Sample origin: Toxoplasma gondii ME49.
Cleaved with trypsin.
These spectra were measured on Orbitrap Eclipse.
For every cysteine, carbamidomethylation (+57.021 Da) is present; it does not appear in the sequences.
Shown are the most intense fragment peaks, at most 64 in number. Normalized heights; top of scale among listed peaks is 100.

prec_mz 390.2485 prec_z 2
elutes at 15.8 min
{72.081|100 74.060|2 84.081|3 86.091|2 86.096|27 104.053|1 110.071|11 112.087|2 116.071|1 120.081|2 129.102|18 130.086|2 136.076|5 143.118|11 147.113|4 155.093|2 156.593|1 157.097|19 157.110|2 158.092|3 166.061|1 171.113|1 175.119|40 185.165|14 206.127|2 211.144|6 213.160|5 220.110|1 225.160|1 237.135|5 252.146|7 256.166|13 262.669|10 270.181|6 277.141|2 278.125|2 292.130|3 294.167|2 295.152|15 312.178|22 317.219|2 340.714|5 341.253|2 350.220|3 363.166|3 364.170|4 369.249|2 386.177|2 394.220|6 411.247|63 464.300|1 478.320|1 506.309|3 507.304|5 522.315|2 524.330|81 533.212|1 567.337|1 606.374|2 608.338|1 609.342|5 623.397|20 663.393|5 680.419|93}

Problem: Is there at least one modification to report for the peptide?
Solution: None to report.

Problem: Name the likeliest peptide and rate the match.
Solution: VGVIVHR, 99%

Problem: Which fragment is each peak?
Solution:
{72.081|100 [Imm-V] 74.060|2 [unknown] 84.081|3 [unknown] 86.091|2 [unknown] 86.096|27 [Imm-L/I] 104.053|1 [unknown] 110.071|11 [Imm-H] 112.087|2 [Imm-R-17] 116.071|1 [unknown] 120.081|2 [unknown] 129.102|18 [a2] 130.086|2 [unknown] 136.076|5 [unknown] 143.118|11 [unknown] 147.113|4 [unknown] 155.093|2 [unknown] 156.593|1 [unknown] 157.097|19 [b2] 157.110|2 [y1-18] 158.092|3 [y1-17] 166.061|1 [unknown] 171.113|1 [unknown] 175.119|40 [y1] 185.165|14 [int VI-28] 206.127|2 [unknown] 211.144|6 [unknown] 213.160|5 [int VI] 220.110|1 [unknown] 225.160|1 [unknown] 237.135|5 [int VH] 252.146|7 [unknown] 256.166|13 [b3] 262.669|10 [y4(2+)] 270.181|6 [int GVI] 277.141|2 [unknown] 278.125|2 [unknown] 292.130|3 [unknown] 294.167|2 [y2-18] 295.152|15 [y2-17] 312.178|22 [y2] 317.219|2 [unknown] 340.714|5 [y6(2+)] 341.253|2 [a4] 350.220|3 [int IVH] 363.166|3 [unknown] 364.170|4 [unknown] 369.249|2 [b4] 386.177|2 [unknown] 394.220|6 [y3-17] 411.247|63 [y3] 464.300|1 [unknown] 478.320|1 [unknown] 506.309|3 [unknown] 507.304|5 [y4-17] 522.315|2 [unknown] 524.330|81 [y4] 533.212|1 [unknown] 567.337|1 [unknown] 606.374|2 [y5-17] 608.338|1 [unknown] 609.342|5 [unknown] 623.397|20 [y5] 663.393|5 [y6-17] 680.419|93 [y6]}

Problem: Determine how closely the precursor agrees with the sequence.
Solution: The computed m/z is 390.2480; the error is therefore +1.4 ppm.

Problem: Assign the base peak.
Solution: At m/z 72.081: Imm-V, corresponding to the immonium ion of valine.